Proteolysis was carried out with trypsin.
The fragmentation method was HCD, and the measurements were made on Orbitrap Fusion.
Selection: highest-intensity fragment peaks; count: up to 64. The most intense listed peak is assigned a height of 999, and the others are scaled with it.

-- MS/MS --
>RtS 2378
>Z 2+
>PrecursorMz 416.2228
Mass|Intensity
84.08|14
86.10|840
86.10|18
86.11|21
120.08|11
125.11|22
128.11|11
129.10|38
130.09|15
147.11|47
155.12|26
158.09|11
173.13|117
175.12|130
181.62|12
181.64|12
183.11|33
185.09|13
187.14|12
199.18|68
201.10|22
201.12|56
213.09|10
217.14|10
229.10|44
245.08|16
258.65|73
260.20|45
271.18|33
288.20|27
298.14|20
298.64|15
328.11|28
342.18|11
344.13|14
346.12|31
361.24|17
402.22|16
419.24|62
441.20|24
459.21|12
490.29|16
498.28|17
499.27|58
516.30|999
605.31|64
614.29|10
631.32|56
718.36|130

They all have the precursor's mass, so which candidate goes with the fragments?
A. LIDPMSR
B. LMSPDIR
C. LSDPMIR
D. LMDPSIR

Which one? C, LSDPMIR. Count the b and y ions that match: 2 for A, 3 for B, 8 for C and 3 for D.

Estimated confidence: very strong
Peaks accounted for: 86.10 imm. L/I | 158.09 y1-NH3 | 173.13 a2 | 175.12 y1 | 183.11 b2-H2O | 185.09 internal DP-CO | 201.10 internal PM-CO | 201.12 b2 | 213.09 internal DP | 229.10 internal PM | 258.65 y4²⁺ | 271.18 y2-NH3 | 288.20 y2 | 298.14 b3-H2O | 342.18 internal PMI | 344.13 internal DPM | 402.22 y3-NH3 | 419.24 y3 | 498.28 y4-H2O | 499.27 y4-NH3 | 516.30 y4 | 614.29 y5-NH3 | 631.32 y5 | 718.36 y6